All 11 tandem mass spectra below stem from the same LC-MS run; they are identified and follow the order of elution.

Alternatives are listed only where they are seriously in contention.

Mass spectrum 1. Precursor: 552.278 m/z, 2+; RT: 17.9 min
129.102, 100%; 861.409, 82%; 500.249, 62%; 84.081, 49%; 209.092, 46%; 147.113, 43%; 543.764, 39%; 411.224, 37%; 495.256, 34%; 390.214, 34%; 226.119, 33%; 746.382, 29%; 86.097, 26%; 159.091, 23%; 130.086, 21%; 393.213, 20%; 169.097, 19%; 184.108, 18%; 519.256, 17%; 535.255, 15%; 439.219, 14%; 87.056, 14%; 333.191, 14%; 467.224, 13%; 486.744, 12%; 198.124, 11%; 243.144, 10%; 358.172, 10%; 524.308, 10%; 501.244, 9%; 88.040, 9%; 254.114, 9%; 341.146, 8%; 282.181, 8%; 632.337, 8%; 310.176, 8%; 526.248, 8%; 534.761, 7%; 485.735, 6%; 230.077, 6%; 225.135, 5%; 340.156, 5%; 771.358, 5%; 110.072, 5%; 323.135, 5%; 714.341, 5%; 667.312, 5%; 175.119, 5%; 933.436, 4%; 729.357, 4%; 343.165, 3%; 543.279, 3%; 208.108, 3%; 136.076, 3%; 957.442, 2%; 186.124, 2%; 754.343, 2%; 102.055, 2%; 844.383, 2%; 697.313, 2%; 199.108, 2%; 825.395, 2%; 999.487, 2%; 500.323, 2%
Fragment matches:
147.113  y1
333.191  y2
390.214  y3
519.256  y4
632.337  y5
746.382  y6
861.409  y7
495.256  y8++
243.144  b2
358.172  b3
714.341  b6
771.358  b7
957.442  b8
129.102  y1-H2O
130.086  y1-NH3
501.244  y4-H2O
729.357  y6-NH3
844.383  y7-NH3
486.744  y8-NH3++
225.135  b2-H2O
226.119  b2-NH3
341.146  b3-NH3
697.313  b6-NH3
754.343  b7-NH3
87.056  a1
543.764  parent-NH3++
230.077  int. DN
84.081  K-NH3 immonium
86.097  L/I immonium
88.040  D immonium
102.055  E immonium
159.091  W immonium
Assignment: NKDNLEGWK - 0.99
Monoisotopic mass: 1102.5407 Da | Intensity explained: 65% | Cleavages seen: 8 of 8 | Protein match: UMP-CMP kinase (NEZAVI_LOCUS14224, A0A9P0HRT0) | Protein positions: 96-104

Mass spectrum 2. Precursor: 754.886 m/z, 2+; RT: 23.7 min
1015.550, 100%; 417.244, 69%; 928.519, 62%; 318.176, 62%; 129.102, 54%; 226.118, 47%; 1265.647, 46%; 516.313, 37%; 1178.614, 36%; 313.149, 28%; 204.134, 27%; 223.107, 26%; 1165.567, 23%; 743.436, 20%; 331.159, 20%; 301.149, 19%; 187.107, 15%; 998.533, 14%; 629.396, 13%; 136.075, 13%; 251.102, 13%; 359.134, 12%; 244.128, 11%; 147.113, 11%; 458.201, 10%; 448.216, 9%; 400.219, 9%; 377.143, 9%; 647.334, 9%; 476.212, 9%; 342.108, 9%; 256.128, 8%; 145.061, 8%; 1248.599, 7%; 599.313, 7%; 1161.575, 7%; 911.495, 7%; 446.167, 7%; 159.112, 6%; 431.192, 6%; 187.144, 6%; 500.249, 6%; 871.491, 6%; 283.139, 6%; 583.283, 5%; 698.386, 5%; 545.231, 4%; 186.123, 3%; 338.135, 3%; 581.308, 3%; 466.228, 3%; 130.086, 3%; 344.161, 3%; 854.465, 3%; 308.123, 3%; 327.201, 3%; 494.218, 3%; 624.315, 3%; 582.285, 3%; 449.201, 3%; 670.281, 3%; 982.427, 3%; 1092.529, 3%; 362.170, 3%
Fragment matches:
147.113  y1
204.134  y2
318.176  y3
417.244  y4
516.313  y5
629.396  y6
743.436  y7
871.491  y8
928.519  y9
1015.550  y10
1178.614  y11
1265.647  y12
145.061  b2
244.128  b3
331.159  b4
494.218  b5
1092.529  b11
129.102  y1-H2O
130.086  y1-NH3
186.123  y2-H2O
187.107  y2-NH3
301.149  y3-NH3
400.219  y4-NH3
854.465  y8-NH3
911.495  y9-NH3
624.315  y12-H2O++
226.118  b3-H2O
313.149  b4-H2O
476.212  b5-H2O
466.228  a5
223.107  int. SY-CO
251.102  int. SY
308.123  int. YSG
327.201  int. NLV
338.135  int. SYS
136.075  Y immonium
Assignment: GSVSYSGQNLVVNGK - 0.99
Monoisotopic mass: 1507.7631 Da | Intensity explained: 80% | Cleavages seen: 13 of 14 | Protein match: Glyceraldehyde-3-phosphate dehydrogenase (NEZAVI_LOCUS9035, A0A9P0HCT7) | Protein positions: 55-69

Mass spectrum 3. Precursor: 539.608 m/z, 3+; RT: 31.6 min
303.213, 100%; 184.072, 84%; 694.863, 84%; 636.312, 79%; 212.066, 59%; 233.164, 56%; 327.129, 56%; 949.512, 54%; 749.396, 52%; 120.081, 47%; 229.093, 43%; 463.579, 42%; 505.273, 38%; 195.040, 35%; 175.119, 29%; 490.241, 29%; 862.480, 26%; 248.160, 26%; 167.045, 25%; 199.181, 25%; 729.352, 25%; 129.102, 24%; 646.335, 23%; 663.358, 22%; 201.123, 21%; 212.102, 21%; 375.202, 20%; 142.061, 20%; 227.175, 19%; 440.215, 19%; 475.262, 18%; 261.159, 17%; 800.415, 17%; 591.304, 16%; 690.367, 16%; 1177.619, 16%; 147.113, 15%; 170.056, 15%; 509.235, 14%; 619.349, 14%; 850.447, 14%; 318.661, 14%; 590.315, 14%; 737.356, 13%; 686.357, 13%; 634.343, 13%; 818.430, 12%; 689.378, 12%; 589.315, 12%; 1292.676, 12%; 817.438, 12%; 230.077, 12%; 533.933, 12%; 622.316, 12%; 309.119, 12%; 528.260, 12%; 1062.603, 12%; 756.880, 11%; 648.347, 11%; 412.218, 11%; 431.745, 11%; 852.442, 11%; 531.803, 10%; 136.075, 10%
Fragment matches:
175.119  y1
303.213  y2
505.273  y4
636.312  y5
318.661  y5++
749.396  y6
375.202  y6++
862.480  y7
431.745  y7++
949.512  y8
475.262  y8++
1062.603  y9
531.803  y9++
1177.619  y10
589.315  y10++
646.335  y11++
694.863  y12++
463.579  y12+++
229.093  b2
212.066  b2-NH3
309.119  b3-NH3
533.933  parent-NH3+++
199.181  int. LL-CO
201.123  int. LS
212.102  int. NP
227.175  int. LL
230.077  int. ND
327.129  int. PND
440.215  int. PNDL
Assignment: NNPNDLSLLMSDKR - 0.99
Monoisotopic mass: 1615.7988 Da | Intensity explained: 57% | Cleavages seen: 11 of 13 | Protein match: Stress-induced-phosphoprotein 1 (NEZAVI_LOCUS11885, A0A9P0HJV6) | Protein positions: 149-162

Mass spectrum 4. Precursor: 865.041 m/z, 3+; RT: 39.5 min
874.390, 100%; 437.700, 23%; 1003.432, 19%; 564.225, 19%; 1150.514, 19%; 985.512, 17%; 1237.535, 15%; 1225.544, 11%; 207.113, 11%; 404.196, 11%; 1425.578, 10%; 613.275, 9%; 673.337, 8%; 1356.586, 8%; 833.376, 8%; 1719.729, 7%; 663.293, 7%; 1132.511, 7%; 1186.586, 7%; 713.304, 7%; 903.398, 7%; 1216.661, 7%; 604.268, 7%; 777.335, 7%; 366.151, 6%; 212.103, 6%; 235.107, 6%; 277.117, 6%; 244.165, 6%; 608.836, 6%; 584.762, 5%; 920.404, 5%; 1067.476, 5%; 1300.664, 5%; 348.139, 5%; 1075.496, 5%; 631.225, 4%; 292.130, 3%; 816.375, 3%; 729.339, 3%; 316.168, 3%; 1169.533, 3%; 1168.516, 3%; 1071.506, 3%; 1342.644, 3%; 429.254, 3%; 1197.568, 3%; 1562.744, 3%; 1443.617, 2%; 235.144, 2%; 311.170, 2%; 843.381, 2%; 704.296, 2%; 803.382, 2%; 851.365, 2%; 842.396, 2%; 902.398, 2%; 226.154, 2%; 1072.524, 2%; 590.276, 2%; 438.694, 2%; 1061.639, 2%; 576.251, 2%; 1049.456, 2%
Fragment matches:
244.165  y2
404.196  y3
564.225  y4
663.293  y5
777.335  y6
874.390  y7
437.700  y7++
1003.432  y8
1150.514  y9
1237.535  y10
1425.578  y12
713.304  y12++
366.151  b3
673.337  b6
833.376  b7
920.404  b8
1067.476  b9
1168.516  b10
584.762  b10++
1225.544  b11
613.275  b11++
1356.586  b12
1443.617  b13
1719.729  b15
226.154  y2-H2O
1132.511  y9-H2O
704.296  y12-H2O++
348.139  b3-H2O
902.398  b8-H2O
1049.456  b9-H2O
576.251  b10-NH3++
604.268  b11-H2O++
851.365  b15-H2O++
207.113  int. SF-CO
212.103  int. PN
235.107  int. SF
277.117  int. FE
311.170  int. PNV
Assignment: NNHPPIC[+57.0215]SFTGMSFEPNVC[+57.0215]C[+57.0215]PK - 0.99
Monoisotopic mass: 2592.1018 Da | Intensity explained: 79% | Cleavages seen: 16 of 21 | Protein match: Uncharacterized protein (NEZAVI_LOCUS13956, A0A9P0HPL9) | Protein positions: 51-72

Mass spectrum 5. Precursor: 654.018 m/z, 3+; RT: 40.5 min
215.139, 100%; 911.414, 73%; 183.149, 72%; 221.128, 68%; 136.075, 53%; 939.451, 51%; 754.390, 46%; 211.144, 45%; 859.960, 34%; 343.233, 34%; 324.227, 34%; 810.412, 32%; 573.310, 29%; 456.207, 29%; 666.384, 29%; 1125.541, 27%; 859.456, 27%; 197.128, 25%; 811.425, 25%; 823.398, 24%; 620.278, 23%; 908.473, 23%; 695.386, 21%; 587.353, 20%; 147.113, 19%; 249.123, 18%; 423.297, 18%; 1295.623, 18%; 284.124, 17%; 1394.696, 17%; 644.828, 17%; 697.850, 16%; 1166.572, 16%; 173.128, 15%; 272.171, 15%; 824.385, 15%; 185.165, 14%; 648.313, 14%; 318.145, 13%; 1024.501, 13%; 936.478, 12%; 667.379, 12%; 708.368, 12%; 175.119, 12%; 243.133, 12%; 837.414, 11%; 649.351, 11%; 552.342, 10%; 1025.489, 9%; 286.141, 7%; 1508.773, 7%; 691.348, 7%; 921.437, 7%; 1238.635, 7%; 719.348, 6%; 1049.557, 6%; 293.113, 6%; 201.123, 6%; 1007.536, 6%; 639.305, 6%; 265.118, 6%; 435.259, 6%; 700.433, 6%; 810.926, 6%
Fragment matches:
147.113  y1
343.233  y3
695.386  y6
810.412  y7
939.451  y8
1166.572  y10
1295.623  y11
648.313  y11++
1394.696  y12
697.850  y12++
754.390  y13++
810.926  y14++
859.456  y15++
573.310  y15+++
243.133  b2
921.437  y8-H2O
639.305  y11-H2O++
435.259  b4-H2O
215.139  a2
324.227  int. IPI
423.297  int. PILV
552.342  int. PILVE
666.384  int. PILVEN
859.960  y15++ isotope
Assignment: EIPILVENIEDSQHPVK - 0.99
Monoisotopic mass: 1959.0313 Da | Intensity explained: 43% | Cleavages seen: 11 of 16 | Protein match: Plexin domain-containing protein 2 (NEZAVI_LOCUS5117, A0A9P0H4H3) | Protein positions: 346-362
Likely also present: TFSIGDTITLPC[+57.0215]EVHNR (3+), giving y1 175.119, b2 249.123, y7 911.414, y8 1024.501, y9 1125.541, y10 1238.635

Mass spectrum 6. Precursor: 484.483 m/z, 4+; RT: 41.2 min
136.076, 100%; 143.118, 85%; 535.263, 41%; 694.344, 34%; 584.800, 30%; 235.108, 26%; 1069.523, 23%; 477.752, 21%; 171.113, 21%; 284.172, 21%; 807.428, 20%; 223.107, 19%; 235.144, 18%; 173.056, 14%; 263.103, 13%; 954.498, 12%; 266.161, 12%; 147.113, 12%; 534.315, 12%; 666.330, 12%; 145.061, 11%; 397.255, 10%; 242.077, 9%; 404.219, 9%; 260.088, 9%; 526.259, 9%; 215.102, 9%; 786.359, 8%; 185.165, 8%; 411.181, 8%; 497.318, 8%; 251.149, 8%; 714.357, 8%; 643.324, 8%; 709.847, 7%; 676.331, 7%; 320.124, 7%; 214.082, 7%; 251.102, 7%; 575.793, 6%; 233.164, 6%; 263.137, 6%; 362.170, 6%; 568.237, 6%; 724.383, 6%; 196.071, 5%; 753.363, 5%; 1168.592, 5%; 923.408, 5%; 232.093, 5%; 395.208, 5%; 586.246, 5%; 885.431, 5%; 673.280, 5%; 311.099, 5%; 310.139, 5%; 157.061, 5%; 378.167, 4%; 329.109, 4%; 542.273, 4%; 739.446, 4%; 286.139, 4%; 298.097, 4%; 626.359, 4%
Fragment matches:
147.113  y1
284.172  y2
397.255  y3
534.315  y4
694.344  y5
807.428  y6
404.219  y6++
954.498  y7
477.752  y7++
1069.523  y8
535.263  y8++
1168.592  y9
584.800  y9++
666.330  y10++
709.847  y11++
753.363  y12++
171.113  b2
286.139  b3
266.161  y2-H2O
526.259  y8-H2O++
575.793  y9-H2O++
586.246  b7-H2O
143.118  a2
145.061  int. GS
173.056  int. DG
214.082  int. GSS-H2O
215.102  int. VD
223.107  int. SY-CO
232.093  int. GSS
235.108  int. DF-CO
235.144  int. YV-CO
242.077  int. DGS-H2O
251.102  int. SY
251.149  int. HL
260.088  int. DGS
263.103  int. DF
263.137  int. YV
298.097  int. C[+57.0215]H
362.170  int. VDF
378.167  int. YVD
411.181  int. LC[+57.0215]H
136.076  Y immonium
Assignment: GLDGSSSYVDFLC[+57.0215]HLHK - 0.99
Monoisotopic mass: 1933.8992 Da | Intensity explained: 85% | Cleavages seen: 14 of 16 | Protein match: Protein transport protein Sec24C (NEZAVI_LOCUS12574, A0A9P0HLV5) | Protein positions: 1235-1251

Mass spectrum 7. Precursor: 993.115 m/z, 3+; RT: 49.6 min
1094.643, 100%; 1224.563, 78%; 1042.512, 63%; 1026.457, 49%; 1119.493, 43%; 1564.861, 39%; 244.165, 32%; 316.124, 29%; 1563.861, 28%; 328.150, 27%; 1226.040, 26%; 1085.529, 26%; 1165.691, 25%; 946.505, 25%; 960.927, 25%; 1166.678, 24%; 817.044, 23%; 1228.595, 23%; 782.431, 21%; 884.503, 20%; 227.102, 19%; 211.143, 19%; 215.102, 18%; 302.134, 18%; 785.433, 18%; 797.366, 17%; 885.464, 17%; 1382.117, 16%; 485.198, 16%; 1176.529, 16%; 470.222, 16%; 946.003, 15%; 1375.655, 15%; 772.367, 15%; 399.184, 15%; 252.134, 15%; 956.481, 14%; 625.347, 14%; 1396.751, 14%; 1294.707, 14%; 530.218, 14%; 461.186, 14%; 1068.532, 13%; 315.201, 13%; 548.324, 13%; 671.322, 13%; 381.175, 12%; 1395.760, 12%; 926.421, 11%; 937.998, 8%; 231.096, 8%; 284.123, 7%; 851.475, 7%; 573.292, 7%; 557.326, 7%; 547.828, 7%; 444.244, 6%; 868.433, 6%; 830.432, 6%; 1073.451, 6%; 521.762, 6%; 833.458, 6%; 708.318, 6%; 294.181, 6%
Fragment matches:
244.165  y2
573.292  y6
830.432  y8
1042.512  y10
521.762  y10++
1228.595  y11
1375.655  y12
960.927  y17++
1026.457  y18++
1119.493  y19++
1224.563  y21++
1382.117  y25++
215.102  b2
302.134  b3
530.218  b6
926.421  b9
284.123  b3-H2O
316.124  int. SGGN
470.222  int. PDKE
Assignment: DVSGGNPLWMSDDVEFWPDKEGANSPK - 0.90
Monoisotopic mass: 2976.3236 Da | Intensity explained: 38% | Cleavages seen: 12 of 26 | Protein match: HECT-type E3 ubiquitin transferase (NEZAVI_LOCUS8442, A0A9P0MIR2) | Protein positions: 330-356

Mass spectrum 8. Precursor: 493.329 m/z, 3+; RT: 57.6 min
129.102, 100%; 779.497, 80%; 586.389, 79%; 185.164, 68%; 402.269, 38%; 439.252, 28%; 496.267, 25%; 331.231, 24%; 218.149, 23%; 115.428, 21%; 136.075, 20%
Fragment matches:
218.149  y2
331.231  y3
402.269  y4
586.389  y6
779.497  b7
129.102  y1-H2O
185.164  a2
439.252  int. PLLD
Assignment: VLKPLLDIAIALAK - 0.90
Monoisotopic mass: 1476.9643 Da | Intensity explained: 87% | Cleavages seen: 5 of 13 | Protein match: Phosphoglucomutase (NEZAVI_LOCUS3048, A0A9P0E1N4) | Protein positions: 343-356

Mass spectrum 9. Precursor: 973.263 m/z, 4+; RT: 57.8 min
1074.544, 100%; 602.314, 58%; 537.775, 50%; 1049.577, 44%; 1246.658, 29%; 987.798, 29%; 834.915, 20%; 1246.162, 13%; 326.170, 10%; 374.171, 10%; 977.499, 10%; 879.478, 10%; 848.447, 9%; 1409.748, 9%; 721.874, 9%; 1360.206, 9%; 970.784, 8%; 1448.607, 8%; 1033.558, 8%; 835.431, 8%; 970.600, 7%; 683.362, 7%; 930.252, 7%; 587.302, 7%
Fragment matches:
602.314  y6
848.447  y8
977.499  y9
1074.544  y10
537.775  y10++
587.302  y11++
683.362  b6
879.478  b8
1049.577  b10
1246.162  b23++
326.170  int. PEV
374.171  int. PEF
1246.658  b23++ isotope
Assignment: VPNFPQPVVAPPPLPFSVHENLNPEVPEFVPVDSGK - 0.90
Monoisotopic mass: 3889.0091 Da | Intensity explained: 74% | Cleavages seen: 9 of 35 | Protein match: Uncharacterized protein (NEZAVI_LOCUS4152, A0A9P0EEJ1) | Protein positions: 447-482

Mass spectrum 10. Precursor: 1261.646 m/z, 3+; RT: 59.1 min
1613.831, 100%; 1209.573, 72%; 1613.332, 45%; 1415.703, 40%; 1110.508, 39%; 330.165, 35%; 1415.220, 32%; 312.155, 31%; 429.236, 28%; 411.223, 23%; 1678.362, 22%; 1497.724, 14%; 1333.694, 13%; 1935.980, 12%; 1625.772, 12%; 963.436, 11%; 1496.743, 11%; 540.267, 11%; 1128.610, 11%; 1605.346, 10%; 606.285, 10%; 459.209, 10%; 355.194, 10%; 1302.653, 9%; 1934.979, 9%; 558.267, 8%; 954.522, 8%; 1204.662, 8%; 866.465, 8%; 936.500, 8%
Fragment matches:
606.285  y5
963.436  y8
1110.508  y9
1209.573  y10
1496.743  y13
1625.772  y14
1934.979  y17
1302.653  y23++
1415.220  y25++
1613.332  y29++
330.165  b3
429.236  b4
558.267  b5
954.522  b9
312.155  b3-H2O
411.223  b4-H2O
540.267  b5-H2O
936.500  b9-H2O
1613.831  y29++ isotope
1935.980  y17 isotope
Assignment: ETVVEPVTVPQPEKVESPVIESTVVFDELGDTWK - 0.90
Monoisotopic mass: 3781.9190 Da | Intensity explained: 78% | Cleavages seen: 12 of 33 | Protein match: Uncharacterized protein (NEZAVI_LOCUS7924, A0A9P0MPK7) | Protein positions: 280-313

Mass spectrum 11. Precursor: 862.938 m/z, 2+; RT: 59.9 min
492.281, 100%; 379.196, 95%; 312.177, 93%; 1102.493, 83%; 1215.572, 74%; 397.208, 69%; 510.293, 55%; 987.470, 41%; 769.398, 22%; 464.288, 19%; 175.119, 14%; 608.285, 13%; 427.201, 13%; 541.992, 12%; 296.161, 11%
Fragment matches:
175.119  y1
312.177  y2
427.201  y3
769.398  y6
987.470  y8
1102.493  y9
1215.572  y10
608.285  y10++
296.161  b3
397.208  b4
510.293  b5
379.196  b4-H2O
492.281  b5-H2O
Assignment: [-17.0265]-QLATILDSMTQIDHR - 0.99
Monoisotopic mass: 1723.8563 Da | Intensity explained: 96% | Cleavages seen: 9 of 14 | Protein match: Uncharacterized protein (NEZAVI_LOCUS8635, A0A9P0HC82) | Protein positions: 420-434

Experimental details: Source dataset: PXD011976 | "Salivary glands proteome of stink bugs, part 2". The sample material stems from Nezara viridula. Recorded for this sample: material: salivary glands; sex and stage: mature female; extract: soluble protein extract, trypsin digest. Proteins were proteolysed with trypsin. Mass spectrometer used: Q Exactive Plus.